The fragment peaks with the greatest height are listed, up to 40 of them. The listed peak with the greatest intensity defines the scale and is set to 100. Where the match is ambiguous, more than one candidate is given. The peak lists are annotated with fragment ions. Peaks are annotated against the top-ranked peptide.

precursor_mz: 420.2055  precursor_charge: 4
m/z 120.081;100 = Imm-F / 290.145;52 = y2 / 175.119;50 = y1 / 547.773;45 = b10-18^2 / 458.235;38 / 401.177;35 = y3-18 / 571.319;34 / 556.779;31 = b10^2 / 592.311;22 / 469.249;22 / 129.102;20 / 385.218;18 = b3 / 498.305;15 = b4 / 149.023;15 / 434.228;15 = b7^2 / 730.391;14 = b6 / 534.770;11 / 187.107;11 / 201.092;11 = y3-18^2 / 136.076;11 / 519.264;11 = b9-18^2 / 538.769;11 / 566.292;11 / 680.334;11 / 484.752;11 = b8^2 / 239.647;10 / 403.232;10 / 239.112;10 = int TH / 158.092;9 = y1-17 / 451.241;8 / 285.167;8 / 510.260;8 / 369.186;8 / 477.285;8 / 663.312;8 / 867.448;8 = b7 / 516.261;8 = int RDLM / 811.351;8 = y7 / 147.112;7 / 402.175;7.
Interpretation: LRDLMTHTSGFEDR (prob. 0.99)
Mods: none
Formula: C70H112N22O24S
Monoisotopic mass: 1676.7941 Da
Error: -0.7 ppm
Species: Caulobacter vibrioides
Residues the ladder does not order: L1-D3, M5-T6, S9-G10, F11-E12

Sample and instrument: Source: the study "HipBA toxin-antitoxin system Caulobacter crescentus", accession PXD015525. Taxon: Caulobacter vibrioides NA1000. Sample details: strain: NA1000; material: cells; genotype: wild type; time: exponential phase; medium: PYE; extract: SCX fraction, IMAC phosphopeptide enrichment. Proteolysis was carried out with trypsin. For these measurements the instrument was Q Exactive and fragmentation was done by HCD.